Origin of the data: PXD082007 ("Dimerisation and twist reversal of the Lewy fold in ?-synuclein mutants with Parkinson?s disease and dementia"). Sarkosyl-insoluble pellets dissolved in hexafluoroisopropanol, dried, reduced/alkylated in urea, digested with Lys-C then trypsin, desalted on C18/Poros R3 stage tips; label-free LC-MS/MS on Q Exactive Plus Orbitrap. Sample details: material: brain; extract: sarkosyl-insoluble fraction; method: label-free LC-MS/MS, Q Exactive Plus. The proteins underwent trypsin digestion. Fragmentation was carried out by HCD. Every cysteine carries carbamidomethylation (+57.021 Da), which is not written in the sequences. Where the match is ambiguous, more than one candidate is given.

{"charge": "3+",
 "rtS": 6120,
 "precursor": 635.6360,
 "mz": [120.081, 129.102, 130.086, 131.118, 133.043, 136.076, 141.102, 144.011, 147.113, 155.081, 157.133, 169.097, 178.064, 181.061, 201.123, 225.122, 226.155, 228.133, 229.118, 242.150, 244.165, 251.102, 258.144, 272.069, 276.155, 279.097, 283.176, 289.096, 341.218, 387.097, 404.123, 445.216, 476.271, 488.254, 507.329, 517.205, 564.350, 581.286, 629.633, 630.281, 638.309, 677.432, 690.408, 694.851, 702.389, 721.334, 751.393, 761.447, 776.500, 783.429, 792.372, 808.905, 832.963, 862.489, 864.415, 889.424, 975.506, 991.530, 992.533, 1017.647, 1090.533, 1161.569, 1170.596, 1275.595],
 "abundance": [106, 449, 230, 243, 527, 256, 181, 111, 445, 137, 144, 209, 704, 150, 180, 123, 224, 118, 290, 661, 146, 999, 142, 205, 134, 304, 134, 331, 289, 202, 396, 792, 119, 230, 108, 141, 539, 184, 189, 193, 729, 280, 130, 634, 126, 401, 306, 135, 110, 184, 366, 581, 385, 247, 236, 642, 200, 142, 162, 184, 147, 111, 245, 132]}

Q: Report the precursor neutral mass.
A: Evaluating 3 × (m/z − 1.00728) gives 1903.886 Da.

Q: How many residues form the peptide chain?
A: Residue count: 16.

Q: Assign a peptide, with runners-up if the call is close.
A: CQDLLNADCLQRAAEK
Conf.: 99%

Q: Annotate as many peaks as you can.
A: y1-H2O at 129.102; y1-NH3 at 130.086; a1 at 133.043; y1 at 147.113; y2-H2O at 258.144; b2-NH3 at 272.069; y2 at 276.155; b2 at 289.096; int. LLN at 341.218; b3-NH3 at 387.097; b3 at 404.123; y8++ at 488.254; b4 at 517.205; y10++ at 581.286; parent-H2O+++ at 629.633; y11++ at 638.309; y12++ at 694.851; y6 at 702.389; y13++ at 751.393; y14++ at 808.905; y15-NH3++ at 864.415; y8 at 975.506; y9 at 1090.533; y10 at 1161.569

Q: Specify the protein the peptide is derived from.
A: Protein unc-13 homolog A (UNC13A, Q9UPW8), residues 595 to 610 (other genes whose proteins hold it: 2).

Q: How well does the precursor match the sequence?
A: theoretical_mz=635.6366; error=-1.0 ppm.